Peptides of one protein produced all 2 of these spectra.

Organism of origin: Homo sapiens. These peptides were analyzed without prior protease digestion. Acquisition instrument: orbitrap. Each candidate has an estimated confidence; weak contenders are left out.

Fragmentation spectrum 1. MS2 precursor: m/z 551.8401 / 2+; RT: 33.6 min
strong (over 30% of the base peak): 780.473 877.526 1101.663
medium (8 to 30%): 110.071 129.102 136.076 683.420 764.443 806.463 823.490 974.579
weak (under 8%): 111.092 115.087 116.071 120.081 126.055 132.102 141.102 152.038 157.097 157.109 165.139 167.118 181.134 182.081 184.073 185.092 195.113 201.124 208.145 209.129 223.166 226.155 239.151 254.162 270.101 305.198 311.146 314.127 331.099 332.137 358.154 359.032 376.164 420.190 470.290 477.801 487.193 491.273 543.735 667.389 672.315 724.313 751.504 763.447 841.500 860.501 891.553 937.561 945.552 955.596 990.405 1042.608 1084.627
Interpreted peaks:
- 132.10: y1+ +L
- 683.42: y6+
- 780.47: y7+ +P
- 877.53: y8+ +P
- 974.58: y9+ +P
- 226.16: b2+ +KP
- 763.45: y7-NH3+
- 860.50: y8-NH3+
- 208.15: b2-H2O+
- 209.13: b2-NH3+
- 305.20: b3-H2O+
- 167.12: PP-CO internal
- 195.11: PP internal
Top hit: KPPPPARVQL
Confidence: high, 99%
Close rivals: none close

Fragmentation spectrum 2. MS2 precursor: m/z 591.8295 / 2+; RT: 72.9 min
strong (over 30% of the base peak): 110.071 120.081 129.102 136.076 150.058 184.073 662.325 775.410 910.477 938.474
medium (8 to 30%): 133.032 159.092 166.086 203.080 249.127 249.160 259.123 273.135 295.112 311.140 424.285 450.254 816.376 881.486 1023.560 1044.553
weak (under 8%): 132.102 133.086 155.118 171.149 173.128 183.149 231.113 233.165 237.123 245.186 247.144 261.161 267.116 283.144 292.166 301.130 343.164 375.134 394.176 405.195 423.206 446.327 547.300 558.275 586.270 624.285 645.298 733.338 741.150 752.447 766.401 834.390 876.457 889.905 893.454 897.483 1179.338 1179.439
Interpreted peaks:
- 132.10: y1+ +L
- 245.19: y2+ +I
- 547.30: b4+
- 662.33: b5+ +D
- 775.41: b6+ +L
- 938.47: b7+ +Y
- 645.30: b5-NH3+
- 910.48: a7+
- 136.08: immonium Y
Top hit: RYLNDLYIL
Confidence: high, 98%
Close rivals: none close
Likely co-fragmented peptide: KYMYFTVVM, charge 2, m/z 591.29; its peaks: y1+ 150.06, y2+ 249.13, b2+ 292.17, b3+ 423.21, b4+ 586.27, b5+ 733.34, b6+ 834.39

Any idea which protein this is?
Host cell factor 1 (HCFC1, P51610).